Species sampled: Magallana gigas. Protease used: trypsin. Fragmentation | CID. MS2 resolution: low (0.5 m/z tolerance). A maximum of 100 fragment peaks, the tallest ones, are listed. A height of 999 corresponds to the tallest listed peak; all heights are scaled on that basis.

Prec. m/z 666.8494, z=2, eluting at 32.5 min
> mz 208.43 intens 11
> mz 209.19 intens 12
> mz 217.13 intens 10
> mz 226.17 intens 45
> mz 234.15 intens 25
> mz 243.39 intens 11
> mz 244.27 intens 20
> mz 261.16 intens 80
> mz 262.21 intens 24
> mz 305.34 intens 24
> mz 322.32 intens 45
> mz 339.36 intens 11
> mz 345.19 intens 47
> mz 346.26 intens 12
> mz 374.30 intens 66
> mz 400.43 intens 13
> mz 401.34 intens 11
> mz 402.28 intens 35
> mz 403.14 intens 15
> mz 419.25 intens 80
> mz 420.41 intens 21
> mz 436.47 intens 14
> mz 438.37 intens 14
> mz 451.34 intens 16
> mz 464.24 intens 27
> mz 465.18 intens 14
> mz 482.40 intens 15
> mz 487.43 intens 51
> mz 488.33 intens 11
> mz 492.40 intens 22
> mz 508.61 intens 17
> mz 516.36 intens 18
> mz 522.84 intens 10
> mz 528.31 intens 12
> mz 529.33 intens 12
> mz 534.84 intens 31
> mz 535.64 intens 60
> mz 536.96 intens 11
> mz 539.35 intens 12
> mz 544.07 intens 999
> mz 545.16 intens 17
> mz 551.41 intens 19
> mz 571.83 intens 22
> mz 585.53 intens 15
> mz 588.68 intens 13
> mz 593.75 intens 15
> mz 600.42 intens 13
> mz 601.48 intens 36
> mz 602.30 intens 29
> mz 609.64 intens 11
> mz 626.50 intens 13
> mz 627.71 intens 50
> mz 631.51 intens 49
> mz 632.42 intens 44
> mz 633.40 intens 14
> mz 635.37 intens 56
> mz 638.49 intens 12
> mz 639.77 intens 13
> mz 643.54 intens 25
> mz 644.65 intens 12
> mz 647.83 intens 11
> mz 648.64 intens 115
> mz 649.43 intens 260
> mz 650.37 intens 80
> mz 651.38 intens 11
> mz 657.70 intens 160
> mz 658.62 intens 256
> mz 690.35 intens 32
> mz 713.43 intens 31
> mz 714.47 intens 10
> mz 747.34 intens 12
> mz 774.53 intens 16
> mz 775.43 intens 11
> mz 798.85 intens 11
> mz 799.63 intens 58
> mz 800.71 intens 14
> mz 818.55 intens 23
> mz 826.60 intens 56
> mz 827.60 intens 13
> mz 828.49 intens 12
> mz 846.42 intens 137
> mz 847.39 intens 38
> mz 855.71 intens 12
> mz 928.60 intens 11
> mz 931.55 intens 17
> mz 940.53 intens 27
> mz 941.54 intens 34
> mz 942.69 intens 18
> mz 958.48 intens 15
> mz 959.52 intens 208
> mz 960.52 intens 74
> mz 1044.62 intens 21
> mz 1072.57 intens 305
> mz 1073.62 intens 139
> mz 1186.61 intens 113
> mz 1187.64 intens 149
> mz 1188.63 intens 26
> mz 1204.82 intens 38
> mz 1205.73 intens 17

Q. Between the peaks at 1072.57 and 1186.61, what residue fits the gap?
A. Here the gap is 114.04, a match for asparagine (N) with its residue mass of 114.04.

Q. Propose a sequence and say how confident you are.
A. {"MDASERGVLLNK": "99%"}

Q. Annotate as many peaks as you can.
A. 261.16 = y2 | 374.30 = y3 | 487.43 = y4 | 643.54 = y6 | 322.32 = y6++ | 799.63 = y7 | 544.07 = y10++ | 601.48 = y11++ | 690.35 = b6 | 846.42 = b8 | 959.52 = b9 | 1072.57 = b10 | 1186.61 = b11 | 941.54 = b9-H2O | 1044.62 = a10 | 657.70 = precursor-H2O++ | 488.33 = y4 iso1 | 644.65 = y6 iso1 | 800.71 = y7 iso1 | 847.39 = b8 iso1 | 942.69 = b9-H2O iso1 | 960.52 = b9 iso1 | 1073.62 = b10 iso1

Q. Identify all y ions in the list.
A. y2, y3, y4, y6, y7, y10 and y11.

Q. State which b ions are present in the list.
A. b6, b8, b9, b10 and b11.

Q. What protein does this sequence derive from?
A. aldehyde dehydrogenase (NAD(+)) (CGI_10012671, K1QNT7), residues 98 to 109; the same sequence is also encoded elsewhere (other genes: 1).